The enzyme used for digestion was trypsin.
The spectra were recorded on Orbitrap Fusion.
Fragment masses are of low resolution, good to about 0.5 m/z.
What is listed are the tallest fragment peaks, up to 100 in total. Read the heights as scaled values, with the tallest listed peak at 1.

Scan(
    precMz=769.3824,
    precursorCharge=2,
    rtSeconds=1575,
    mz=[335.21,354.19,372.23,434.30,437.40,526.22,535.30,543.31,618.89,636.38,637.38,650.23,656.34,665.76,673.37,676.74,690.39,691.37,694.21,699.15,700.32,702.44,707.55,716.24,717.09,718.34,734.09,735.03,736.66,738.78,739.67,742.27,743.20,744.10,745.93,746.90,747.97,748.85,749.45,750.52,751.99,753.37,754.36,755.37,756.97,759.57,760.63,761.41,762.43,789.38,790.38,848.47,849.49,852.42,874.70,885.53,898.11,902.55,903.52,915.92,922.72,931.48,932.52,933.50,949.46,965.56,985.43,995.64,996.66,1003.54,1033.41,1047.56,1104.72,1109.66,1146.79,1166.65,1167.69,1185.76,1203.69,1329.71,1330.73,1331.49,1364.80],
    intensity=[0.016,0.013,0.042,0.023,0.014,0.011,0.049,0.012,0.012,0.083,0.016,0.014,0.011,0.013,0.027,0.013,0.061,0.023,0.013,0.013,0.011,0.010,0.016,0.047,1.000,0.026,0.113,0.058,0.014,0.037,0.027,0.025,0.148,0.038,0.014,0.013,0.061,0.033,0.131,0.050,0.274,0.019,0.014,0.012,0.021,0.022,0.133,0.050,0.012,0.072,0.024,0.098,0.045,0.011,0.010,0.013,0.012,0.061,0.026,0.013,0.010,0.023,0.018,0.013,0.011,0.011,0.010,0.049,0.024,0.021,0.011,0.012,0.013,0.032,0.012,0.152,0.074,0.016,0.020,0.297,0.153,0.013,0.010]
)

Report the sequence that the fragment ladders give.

Neutral mass 1536.750 Da (precursor m/z 769.3824, 2+).

y-ion ladder, read starting at the C-terminus, from H2O plus a proton (19.018):
y 434.30: +415.28 = an unresolved gap
y 535.30: +101.00 = T
y 636.38: +101.08 = T
y 749.45: +113.07 = L/I
y 848.47: +99.02 = V
y 995.64: +147.17 = F
y 1109.66: +114.02 = N
y 1166.65: +56.99 = G
y 1329.71: +163.06 = Y
Subtract the last y ion from the whole peptide (MH+): 208.05 = possibly A + H (order not shown)

In the b series, reading runs from the N-terminus and begins at a proton (1.007):
b 372.23: +371.22 = an unresolved gap
b 690.39: +318.16 = an unresolved gap
b 789.38: +98.99 = V
b 902.55: +113.17 = L/I
b 1003.54: +100.99 = T

These singly charged ions give only part of the sequence: <gap 208.05>YGNFVLTT<gap 415.28>. L = Leu or Ile.

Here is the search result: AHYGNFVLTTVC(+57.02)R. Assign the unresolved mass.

208.05 = AH (calculated 208.096)
415.28 = VC(+57.02)R (calculated 415.200)
Total: 1536.751 Da calculated, 1536.750 Da from the precursor.

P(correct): 99%
Labelled peaks: 372.23 is b3, 434.30 is y3, 535.30 is y4, 636.38 is y5, 637.38 is y5 13C, 673.37 is b6-NH3, 690.39 is b6, 691.37 is b6 13C, 734.09 is y12 2+, 749.45 is y6, 750.52 is y6 13C, 760.63 is p-H2O 2+, 789.38 is b7, 790.38 is b7 13C, 848.47 is y7, 849.49 is y7 13C, 902.55 is b8, 903.52 is b8 13C, 995.64 is y8, 996.66 is y8 13C, 1003.54 is b9, 1109.66 is y9, 1166.65 is y10, 1167.69 is y10 13C, 1329.71 is y11, 1330.73 is y11 13C